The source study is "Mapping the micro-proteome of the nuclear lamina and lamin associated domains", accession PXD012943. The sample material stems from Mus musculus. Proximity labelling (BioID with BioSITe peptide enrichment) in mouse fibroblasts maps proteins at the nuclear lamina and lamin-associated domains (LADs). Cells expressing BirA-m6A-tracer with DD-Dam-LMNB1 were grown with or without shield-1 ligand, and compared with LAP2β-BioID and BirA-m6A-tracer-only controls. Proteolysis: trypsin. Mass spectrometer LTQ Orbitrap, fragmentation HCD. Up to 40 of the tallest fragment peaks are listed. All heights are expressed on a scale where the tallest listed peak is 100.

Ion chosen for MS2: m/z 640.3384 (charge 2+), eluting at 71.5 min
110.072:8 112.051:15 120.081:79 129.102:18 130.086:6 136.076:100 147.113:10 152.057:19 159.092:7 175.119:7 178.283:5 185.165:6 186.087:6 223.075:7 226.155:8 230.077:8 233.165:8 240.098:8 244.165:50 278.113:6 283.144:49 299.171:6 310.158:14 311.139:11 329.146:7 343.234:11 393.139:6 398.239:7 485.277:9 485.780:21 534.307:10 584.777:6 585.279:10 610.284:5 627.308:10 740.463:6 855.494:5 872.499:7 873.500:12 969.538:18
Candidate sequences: {"FYNDVQGLVPK": "99%"}
Molecular formula: C60H90N14O17
Cleavages seen: 6 of 10
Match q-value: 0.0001
From protein: Protein RRP5 homolog (Pdcd11, Q6NS46)
Position in protein: 561-571
Species: Mus musculus
Observed mass: 1278.662 Da
Assigned peaks: 120.081 is imm. F; 129.102 is y1-H2O+; 130.086 is y1-NH3+; 136.076 is imm. Y; 147.113 is y1+; 186.087 is QG internal; 226.155 is y2-H2O+; 230.077 is ND internal; 244.165 is y2+; 278.113 is YN internal; 283.144 is a2+; 299.171 is QGL internal; 311.139 is b2+; 329.146 is NDV internal; 343.234 is y3+; 393.139 is YND internal; 398.239 is VQGL internal; 485.277 is y9++; 740.463 is y7+; 855.494 is y8+; 969.538 is y9+